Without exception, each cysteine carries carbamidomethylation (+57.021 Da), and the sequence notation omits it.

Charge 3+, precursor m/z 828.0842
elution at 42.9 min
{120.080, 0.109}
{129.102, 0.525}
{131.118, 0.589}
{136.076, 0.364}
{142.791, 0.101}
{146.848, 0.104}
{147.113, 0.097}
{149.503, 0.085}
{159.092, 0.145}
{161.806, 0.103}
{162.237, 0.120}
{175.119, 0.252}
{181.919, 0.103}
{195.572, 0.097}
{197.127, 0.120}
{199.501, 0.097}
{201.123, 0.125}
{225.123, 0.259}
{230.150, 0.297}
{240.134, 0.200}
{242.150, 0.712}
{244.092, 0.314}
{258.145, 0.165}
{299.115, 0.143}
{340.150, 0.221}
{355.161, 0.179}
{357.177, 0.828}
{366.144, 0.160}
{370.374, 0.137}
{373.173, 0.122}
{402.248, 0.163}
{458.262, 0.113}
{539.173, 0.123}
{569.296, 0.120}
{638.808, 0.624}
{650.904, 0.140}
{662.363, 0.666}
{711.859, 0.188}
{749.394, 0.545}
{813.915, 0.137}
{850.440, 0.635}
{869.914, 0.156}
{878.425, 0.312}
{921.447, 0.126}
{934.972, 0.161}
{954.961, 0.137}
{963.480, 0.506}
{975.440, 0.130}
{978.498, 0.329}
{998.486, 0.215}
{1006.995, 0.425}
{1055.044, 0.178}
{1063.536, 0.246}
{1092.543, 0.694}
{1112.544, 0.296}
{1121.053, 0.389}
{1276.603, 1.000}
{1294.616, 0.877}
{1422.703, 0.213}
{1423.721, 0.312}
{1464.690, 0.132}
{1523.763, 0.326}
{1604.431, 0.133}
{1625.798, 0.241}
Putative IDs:
  LQDLSGLMTTKW(ox)NQTSPYNLR - 85%
  LQDLSGLM(ox)TTKWNQTSPYNLR - 15%
Mods: oxidation on W12; Share of listed intensity explained: 73%; Bonds covered: 16 of 20; Precursor neutral mass: 2481.231 Da; Residues whose order the peaks leave open: L1-Q2, M8-T9, P17-Y18, N19-L20
Assigned peaks (top candidate): 1276.603 y10-H2O, 1294.616 y10, 357.177 b3, 242.150 b2, 1092.543 y9, 662.363 y5, 850.440 y7, 638.808 y10-H2O²⁺, 749.394 y6, 963.480 y16²⁺, 1006.995 y17²⁺, 1121.053 y19²⁺, 136.076 immonium Y, 978.498 y8, 1523.763 y12, 244.092 internal QD, 878.425 y14²⁺, 230.150 internal TK, 1112.544 y19-NH3²⁺, 225.123 b2-NH3, 175.119 y1, 1063.536 y18²⁺, 340.150 b3-NH3, 998.486 y17-NH3²⁺, 1422.703 y11, 240.134 internal LSG-H2O, 711.859 y11²⁺, 258.145 internal LSG, 402.248 y3, 934.972 y15²⁺, 869.914 y14-NH3²⁺, 159.092 immonium W, 954.961 y16-NH3²⁺, 201.123 internal LS, 373.173 internal DLSG

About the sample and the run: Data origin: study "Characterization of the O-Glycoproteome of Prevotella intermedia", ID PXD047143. Taxonomy: Prevotella intermedia ATCC 25611 = DSM 20706. Sample details: strain: ATCC 25611. The digestion used trypsin. Data acquired on Orbitrap Fusion Lumos.